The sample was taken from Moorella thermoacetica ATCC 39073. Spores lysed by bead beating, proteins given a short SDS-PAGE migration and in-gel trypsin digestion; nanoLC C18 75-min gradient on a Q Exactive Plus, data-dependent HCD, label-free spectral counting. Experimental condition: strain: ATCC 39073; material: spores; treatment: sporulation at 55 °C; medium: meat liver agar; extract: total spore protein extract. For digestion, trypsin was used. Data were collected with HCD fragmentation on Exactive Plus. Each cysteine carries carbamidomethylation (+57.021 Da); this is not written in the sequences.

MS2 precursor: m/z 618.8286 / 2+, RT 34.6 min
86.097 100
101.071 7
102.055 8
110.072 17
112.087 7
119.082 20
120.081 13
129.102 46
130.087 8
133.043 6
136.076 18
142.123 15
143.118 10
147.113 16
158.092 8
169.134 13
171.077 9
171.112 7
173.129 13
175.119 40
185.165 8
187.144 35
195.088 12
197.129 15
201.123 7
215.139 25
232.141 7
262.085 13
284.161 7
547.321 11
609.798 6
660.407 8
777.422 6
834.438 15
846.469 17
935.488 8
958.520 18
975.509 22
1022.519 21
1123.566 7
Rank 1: ITSTGLQM(+15.99)IEK [firm, 99%]
Mods: oxidation on M8; Formula: C52H93N13O19S; Theoretical neutral mass: 1235.6431 Da; Precursor error: -0.4 ppm; Explained intensity: 55%; Bonds covered: 6 of 10; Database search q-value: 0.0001; Order not shown by the fragments: L6-E10
Assigned peaks:
imm L/I	86.097
imm Q	101.071
imm E	102.055
y1-H2O	129.102
y1-NH3	130.087
internal GL-CO	143.118
y1	147.113
internal GL	171.112
a2	187.144
b2-H2O	197.129
b2	215.139
b3-H2O	284.161
y6	777.422
y7	834.438
y8	935.488
y9-CH4SO	958.520
y9	1022.519
y10	1123.566
Probable second peptide in the scan: TCEGEITTLGR, 2+, precursor 618.80. Ions: y1 175.119, y2 232.141, b2 262.085, y5 547.321, y6 660.407, y8 846.469, y9 975.509